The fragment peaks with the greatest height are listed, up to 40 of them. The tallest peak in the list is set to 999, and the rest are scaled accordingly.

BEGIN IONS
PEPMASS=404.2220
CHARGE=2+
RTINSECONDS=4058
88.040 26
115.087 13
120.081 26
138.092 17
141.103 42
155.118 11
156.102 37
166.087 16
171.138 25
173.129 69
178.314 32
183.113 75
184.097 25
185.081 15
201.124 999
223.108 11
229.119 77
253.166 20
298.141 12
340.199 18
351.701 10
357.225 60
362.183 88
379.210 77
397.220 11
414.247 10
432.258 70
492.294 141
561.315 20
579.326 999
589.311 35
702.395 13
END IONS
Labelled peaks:
  166.087 y1
  223.108 y2
  379.210 y3
  492.294 y4
  579.326 y5
  229.119 b2
  362.183 y3-NH3
  561.315 y5-H2O
  298.141 b3-H2O
  201.124 a2
  357.225 internal SLR
  414.247 internal SLRG
  120.081 imm. F
Suggested sequence: VESLRGF [50%]; alternatively DLSIRGF [25%]; alternatively LDSIGRF [15%]
More than one peptide fits the precursor and some of the fragments.
Observed mass: 806.429 Da

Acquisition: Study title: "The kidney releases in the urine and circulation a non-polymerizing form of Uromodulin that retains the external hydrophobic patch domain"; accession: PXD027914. Sample from Homo sapiens. Conditions of this sample: method: Orbitrap Fusion Lumos, chymotrypsin digest, EThcD. Digestion enzyme: chymotrypsin. Spectra were acquired by HCD fragmentation.